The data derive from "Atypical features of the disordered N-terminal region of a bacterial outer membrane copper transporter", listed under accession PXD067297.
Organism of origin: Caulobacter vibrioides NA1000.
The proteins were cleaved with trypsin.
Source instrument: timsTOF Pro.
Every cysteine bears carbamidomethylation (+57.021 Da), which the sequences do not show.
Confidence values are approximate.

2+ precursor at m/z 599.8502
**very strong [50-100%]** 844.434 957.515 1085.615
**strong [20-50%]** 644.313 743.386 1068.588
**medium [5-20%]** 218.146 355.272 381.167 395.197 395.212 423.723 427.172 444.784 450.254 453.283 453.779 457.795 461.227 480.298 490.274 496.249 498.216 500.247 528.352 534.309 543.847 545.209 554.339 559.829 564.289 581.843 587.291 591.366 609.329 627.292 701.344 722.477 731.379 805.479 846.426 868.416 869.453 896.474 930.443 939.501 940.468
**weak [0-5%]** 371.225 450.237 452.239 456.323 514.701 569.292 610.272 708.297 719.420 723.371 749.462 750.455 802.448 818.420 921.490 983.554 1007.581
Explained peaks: 218.146 -> y2 +AK; 450.237 -> y4 +TM; 587.291 -> y5 +H; 644.313 -> y6 +G; 743.386 -> y7 +V; 844.434 -> y8 +T; 957.515 -> y9 +L; 1085.615 -> y10 +K; 355.272 -> b3 +IKL; 456.323 -> b4 +T; 749.462 -> b7 +VGH; 569.292 -> y5-H2O; 627.292 -> y6-NH3; 939.501 -> y9-H2O; 1068.588 -> y10-NH3; 534.309 -> y10-H2O++; 371.225 -> internal LTVG; 427.172 -> internal GHTM
First choice: IKLTVGHTMAK, 0.99
Formula: C53H95N15O14S | Calculated mass: 1197.6904 Da | Precursor error: -3.8 ppm | Backbone bonds with an ion: 8 of 10 | Protein match: Multicopper oxidase PcoA (CCNA_01015, A0A0H3C598) | Organism: Caulobacter vibrioides | Precursor neutral mass: 1197.686 Da | Cleavage: one end was not made by the enzyme | Stretches of unproven order: T8-M9, A10-K11